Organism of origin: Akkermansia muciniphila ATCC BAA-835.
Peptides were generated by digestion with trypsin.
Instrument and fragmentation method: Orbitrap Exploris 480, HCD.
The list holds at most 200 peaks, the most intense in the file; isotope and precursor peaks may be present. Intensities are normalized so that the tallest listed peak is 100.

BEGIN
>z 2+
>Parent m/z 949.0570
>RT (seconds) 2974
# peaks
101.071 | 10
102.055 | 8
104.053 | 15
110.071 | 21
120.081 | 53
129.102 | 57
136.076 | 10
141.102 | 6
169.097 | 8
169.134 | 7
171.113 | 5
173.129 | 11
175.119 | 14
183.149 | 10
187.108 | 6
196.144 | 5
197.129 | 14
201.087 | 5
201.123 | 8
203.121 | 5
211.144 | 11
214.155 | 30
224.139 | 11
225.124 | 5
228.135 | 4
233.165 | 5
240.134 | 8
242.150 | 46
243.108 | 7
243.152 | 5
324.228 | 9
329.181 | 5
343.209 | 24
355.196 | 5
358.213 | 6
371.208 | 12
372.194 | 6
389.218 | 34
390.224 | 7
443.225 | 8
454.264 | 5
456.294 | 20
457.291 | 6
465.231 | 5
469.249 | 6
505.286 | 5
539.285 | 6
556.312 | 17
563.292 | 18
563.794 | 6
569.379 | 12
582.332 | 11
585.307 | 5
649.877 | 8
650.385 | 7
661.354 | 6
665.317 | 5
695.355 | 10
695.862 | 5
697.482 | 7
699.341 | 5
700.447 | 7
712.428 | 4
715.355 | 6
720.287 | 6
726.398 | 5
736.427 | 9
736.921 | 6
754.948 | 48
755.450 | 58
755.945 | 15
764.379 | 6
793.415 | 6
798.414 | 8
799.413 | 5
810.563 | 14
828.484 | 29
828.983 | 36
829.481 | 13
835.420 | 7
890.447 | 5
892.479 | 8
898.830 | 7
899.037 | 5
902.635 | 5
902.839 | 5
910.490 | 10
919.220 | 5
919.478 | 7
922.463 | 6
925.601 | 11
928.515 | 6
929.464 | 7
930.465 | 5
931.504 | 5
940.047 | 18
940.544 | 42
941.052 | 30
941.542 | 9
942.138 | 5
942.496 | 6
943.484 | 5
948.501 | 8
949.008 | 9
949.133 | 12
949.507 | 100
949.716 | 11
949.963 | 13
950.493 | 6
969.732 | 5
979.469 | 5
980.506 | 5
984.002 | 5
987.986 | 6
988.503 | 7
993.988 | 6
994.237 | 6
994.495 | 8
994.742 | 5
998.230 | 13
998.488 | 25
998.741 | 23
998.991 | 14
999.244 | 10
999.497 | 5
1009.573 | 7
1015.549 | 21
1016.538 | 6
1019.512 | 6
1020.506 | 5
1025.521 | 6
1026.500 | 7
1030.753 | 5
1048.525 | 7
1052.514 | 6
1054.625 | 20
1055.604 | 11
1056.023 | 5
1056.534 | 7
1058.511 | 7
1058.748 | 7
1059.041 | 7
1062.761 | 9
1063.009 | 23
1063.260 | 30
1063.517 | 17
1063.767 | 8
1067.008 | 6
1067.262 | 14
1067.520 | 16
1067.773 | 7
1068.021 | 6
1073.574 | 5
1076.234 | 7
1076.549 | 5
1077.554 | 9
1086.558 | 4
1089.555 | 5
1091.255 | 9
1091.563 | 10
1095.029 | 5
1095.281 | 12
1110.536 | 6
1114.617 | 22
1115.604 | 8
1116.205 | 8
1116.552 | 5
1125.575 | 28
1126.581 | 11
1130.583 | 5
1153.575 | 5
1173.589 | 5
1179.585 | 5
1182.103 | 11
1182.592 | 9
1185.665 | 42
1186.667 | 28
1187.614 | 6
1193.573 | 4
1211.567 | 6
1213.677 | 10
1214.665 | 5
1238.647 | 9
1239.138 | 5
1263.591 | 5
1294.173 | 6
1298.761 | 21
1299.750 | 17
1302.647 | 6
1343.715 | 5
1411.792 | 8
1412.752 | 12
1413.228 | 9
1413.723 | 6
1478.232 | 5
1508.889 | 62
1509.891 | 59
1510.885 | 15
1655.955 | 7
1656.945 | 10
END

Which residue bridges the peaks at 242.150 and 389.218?
Subtraction gives 147.068, which matches the residue mass of phenylalanine (F) (147.068).

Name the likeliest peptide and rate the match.
QLFPLLMEDLKILPAR (high)

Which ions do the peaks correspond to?
y1 +R at 175.119, y3 +PA at 343.209, y4 +L at 456.294, y5 +I at 569.379, y6 +K at 697.482, y7 +L at 810.563, y9 +ED at 1054.625, y10 +M at 1185.665, y11 +L at 1298.761, y11++ at 649.877, y13 +PL at 1508.889, y13++ at 754.948, y14 +F at 1655.955, y14++ at 828.484, b2 +QL at 242.150, b3 +F at 389.218, b2-H2O at 224.139, b2-NH3 at 225.124, b3-H2O at 371.208, b3-NH3 at 372.194, b4-NH3 at 469.249, b5-NH3 at 582.332, a1 at 101.071, a2 at 214.155, prec-H2O++ at 940.047, prec-NH3++ at 940.544, internal PA-CO at 141.102, internal PA at 169.097, internal PL-CO at 183.149, internal PL at 211.144, internal PLL at 324.228, internal LFP at 358.213, internal PLLMED at 699.341, E immonium at 102.055, M immonium at 104.053, F immonium at 120.081, b2 13C at 243.152, b3 13C at 390.224, y11++ 13C at 650.385, y13++ 13C at 755.450, y13++ 13C2 at 755.945, y14++ 13C at 828.983, y14++ 13C2 at 829.481, prec-NH3++ 13C at 941.052, y10 13C at 1186.667, y13 13C at 1509.891, y13 13C2 at 1510.885, y14 13C at 1656.945

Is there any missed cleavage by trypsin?
Total missed: 1 (after K11).

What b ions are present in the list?
b2 and b3.